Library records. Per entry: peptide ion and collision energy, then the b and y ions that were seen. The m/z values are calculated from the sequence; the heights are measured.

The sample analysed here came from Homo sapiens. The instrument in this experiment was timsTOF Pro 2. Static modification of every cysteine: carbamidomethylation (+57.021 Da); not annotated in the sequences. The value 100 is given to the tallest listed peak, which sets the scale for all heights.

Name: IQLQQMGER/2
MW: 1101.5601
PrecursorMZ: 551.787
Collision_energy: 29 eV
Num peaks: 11
242.150 81 b2
361.183 37 y3
483.293 11 b4
492.223 58 y4
611.351 59 b5
620.282 80 y5
748.341 21 y6
799.413 23 b7
861.425 100 y7
928.456 55 b8
989.483 57 y8

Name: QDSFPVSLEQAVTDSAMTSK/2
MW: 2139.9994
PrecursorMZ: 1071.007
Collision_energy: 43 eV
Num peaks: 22
244.093 31 b2
335.193 30 y3
466.233 20 y4
478.193 100 b4
537.270 43 y5
575.246 20 b5
624.302 32 y6
674.314 36 b6
739.329 23 y7
761.346 7 b7
840.377 27 y8
874.430 37 b8
939.445 25 y9
1003.473 39 b9
1010.482 20 y10
1131.532 40 b10
1138.541 37 y11
1267.583 52 y12
1301.637 35 b12
1380.667 12 y13
1402.685 27 b13
1467.700 13 y14

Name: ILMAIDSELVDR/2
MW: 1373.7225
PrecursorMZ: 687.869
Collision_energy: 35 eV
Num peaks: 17
227.175 40 b2
290.146 10 y2
358.216 18 b3
389.214 6 y3
429.253 40 b4
502.298 9 y4
542.337 14 b5
631.341 11 y5
657.364 11 b6
718.373 21 y6
833.400 100 y7
873.439 6 b8
946.484 36 y8
986.523 2 b9
1017.521 48 y9
1148.562 24 y10
1261.646 1 y11

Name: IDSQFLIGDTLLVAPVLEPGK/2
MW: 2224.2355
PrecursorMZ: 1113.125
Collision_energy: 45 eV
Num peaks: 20
301.187 52 y3
430.230 26 y4
444.209 11 b4
543.314 79 y5
591.277 48 b5
704.361 63 b6
739.435 100 y7
810.472 50 y8
817.445 84 b7
874.467 49 b8
909.540 40 y9
989.494 41 b9
1022.624 57 y10
1090.542 29 b10
1135.708 62 y11
1316.710 30 b12
1408.805 34 y14
1415.778 13 b13
1486.815 11 b14
1521.889 50 y15

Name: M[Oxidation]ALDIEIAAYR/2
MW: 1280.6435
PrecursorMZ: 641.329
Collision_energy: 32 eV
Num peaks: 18
219.080 26 b2
332.164 81 b3
338.182 11 y2
409.219 21 y3
447.191 76 b4
480.257 36 y4
560.275 30 b5
593.341 33 y5
689.317 26 b6
722.383 75 y6
802.401 15 b7
835.467 36 y7
873.439 11 b8
944.476 9 b9
950.494 100 y8
1063.578 26 y9
1107.539 5 b10
1134.615 13 y10